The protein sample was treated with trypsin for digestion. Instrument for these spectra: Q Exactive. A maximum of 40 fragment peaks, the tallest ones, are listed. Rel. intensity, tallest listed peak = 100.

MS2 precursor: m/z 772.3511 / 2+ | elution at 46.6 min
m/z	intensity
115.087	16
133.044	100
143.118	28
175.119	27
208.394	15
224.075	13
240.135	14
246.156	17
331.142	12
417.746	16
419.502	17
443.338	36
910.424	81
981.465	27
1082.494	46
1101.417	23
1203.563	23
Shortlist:
#1 GIC(+57.02)MTAGTFTEEAR (prob. 0.90)
Monoisotopic mass: 1542.6807 Da
Intensity explained: 66%
Bonds covered: 6 of 13
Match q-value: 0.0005
Measured neutral mass: 1542.688 Da
Order taken from the database: G1-C3, G7-E12
Ion assignments: 133.044 = imm. C(cam), 910.424 = y8, 1082.494 = y10, 143.118 = a2, 175.119 = y1, 981.465 = y9, 246.156 = y2, 331.142 = b3